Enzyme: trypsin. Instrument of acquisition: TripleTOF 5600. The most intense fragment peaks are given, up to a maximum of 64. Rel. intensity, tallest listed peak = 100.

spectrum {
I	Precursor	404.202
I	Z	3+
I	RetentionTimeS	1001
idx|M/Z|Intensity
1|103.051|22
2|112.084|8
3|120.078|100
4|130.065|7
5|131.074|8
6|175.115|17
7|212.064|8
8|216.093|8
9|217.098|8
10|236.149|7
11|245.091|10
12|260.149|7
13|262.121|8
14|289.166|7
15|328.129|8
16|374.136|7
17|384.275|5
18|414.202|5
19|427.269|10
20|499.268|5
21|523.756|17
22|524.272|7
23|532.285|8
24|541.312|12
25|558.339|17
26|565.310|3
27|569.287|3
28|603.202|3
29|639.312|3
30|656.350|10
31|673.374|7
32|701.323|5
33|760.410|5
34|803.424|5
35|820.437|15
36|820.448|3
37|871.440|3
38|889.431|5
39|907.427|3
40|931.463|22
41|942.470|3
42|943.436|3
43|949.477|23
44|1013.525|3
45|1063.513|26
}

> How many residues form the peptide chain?
A total of 9 residues.

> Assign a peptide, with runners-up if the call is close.
FNEFDNLRR - high

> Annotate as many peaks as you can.
* 120.08 = imm. F
* 1063.51 = y8
* 949.48 = y7
* 931.46 = y7-H2O
* 558.34 = y4
* 175.12 = y1
* 523.76 = y8-NH3 2+
* 820.44 = y6
* 541.31 = y4-NH3
* 656.35 = y5-NH3
* 245.09 = b2-NH3
* 427.27 = y3-NH3
* 262.12 = b2
* 374.14 = b3-NH3
* 673.37 = y5
* 803.42 = y6-NH3

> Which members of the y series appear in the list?
y1, y4, y5, y6, y7 and y8.

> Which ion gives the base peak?
m/z: 120.078 | Ion: imm. F | Description: the immonium ion of phenylalanine